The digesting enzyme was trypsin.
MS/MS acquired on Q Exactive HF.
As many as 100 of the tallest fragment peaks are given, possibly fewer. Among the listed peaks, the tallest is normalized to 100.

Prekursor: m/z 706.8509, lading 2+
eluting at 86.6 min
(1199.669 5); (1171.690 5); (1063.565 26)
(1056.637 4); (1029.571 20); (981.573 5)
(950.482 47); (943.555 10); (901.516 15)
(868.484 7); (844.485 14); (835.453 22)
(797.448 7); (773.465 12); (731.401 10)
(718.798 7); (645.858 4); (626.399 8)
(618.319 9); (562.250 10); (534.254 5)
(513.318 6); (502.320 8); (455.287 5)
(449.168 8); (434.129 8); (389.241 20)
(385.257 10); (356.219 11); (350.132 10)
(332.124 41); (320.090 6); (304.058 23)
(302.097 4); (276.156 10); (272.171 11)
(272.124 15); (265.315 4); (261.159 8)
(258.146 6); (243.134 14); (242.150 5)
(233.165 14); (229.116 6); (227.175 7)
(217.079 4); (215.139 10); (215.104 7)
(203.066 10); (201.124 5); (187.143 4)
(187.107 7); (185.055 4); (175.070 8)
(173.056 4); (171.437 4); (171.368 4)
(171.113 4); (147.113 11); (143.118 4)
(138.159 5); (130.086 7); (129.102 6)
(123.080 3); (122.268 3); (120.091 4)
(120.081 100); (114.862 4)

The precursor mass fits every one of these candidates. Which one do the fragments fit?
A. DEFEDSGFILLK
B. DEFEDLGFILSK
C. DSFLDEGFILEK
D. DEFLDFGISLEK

Answer: C
The b and y ion matches total 2 for A, 2 for B, 9 for C and 3 for D.

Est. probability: 0.99
What each peak is:
F immonium 120.081
y(8) 950.482
b(3)-H2O 332.124
y(9) 1063.565
y(7) 835.453
y(3) 389.241
FL-CO internal 233.165
LE internal 243.134
y(1) 147.113
ILE internal 356.219
b(3) 350.132
LE-CO internal 215.139
b(2) 203.066
y(2) 276.156
y(4) 502.320
a(2) 175.070
FL internal 261.159
DEGF internal 449.168
IL internal 227.175
y(1)-NH3 130.086
y(1)-H2O 129.102
LD internal 229.116
y(2)-H2O 258.146
LD-CO internal 201.124
b(2)-H2O 185.055
DEG internal 302.097
Probably mixed in: DVGLQQFIQLPR [z=2] - b(2) 215.104, b(3) 272.124, y(2) 272.171, y(3) 385.257, y(5) 626.399, y(6) 773.465